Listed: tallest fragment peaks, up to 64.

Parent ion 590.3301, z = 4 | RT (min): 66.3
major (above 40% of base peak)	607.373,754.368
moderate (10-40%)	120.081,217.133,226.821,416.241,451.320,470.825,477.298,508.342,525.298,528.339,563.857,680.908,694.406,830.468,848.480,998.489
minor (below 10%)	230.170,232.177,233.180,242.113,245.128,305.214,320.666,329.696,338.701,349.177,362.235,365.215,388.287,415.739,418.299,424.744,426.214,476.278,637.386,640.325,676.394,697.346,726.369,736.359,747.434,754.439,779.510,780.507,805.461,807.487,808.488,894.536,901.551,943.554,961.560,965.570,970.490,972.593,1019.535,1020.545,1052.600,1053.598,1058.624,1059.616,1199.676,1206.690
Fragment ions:
451.320 → y1+ +K[TMTpro]
470.825 → y3++ +GK[TMTpro]
528.339 → y4++ +D
563.857 → y5++ +A
607.373 → y6++ +S
680.908 → y7++ +F
754.439 → y8++ +F
362.235 → b1+ +[TMTpro]-G
525.298 → b2+ +Y
640.325 → b3+ +D
697.346 → b4+ +G
754.368 → b5+ +G
998.489 → b7+ +PF
736.359 → b5-H2O+
726.369 → a5+
970.490 → a7+
217.133 → internal PF-CO
245.128 → internal PF
676.394 → internal ADGK[TMTpro]
120.081 → immonium F
305.214 → tag ion
Candidates:
- [TMTpro]-GYDGGPFFSADGK[TMTpro]K[TMTpro] (0.98)
Mods: a TMTpro tag on the N-terminus, a TMTpro tag on K13 and a TMTpro tag on K14 | Elemental formula: C90[13C]21H167N19[15N]6O30 | Monoisotopic mass: 2357.2837 Da | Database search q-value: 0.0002 | Source protein: Component of the Tol biopolymer transport system (Bd2053, Q6MLF8) | Observed mass: 2357.291 Da | Order not shown by the fragments: G12-K13

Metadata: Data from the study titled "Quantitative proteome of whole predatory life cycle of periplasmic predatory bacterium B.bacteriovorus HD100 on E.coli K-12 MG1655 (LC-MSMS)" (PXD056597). The sample comes from Bdellovibrio bacteriovorus HD100. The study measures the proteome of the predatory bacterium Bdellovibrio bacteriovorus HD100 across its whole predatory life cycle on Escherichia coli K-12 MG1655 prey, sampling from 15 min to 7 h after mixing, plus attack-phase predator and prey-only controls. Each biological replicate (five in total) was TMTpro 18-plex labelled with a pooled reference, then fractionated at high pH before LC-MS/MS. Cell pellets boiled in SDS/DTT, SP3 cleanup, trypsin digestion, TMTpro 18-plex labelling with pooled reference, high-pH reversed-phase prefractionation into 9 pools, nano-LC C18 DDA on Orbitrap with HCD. Sample details: strain: HD100 and K-12 MG1655; material: cell pellet; genotype: wild type; medium: Ca/HEPES buffer. The peptides come from proteins digested with trypsin. Note that the instrument was Orbitrap Fusion Lumos.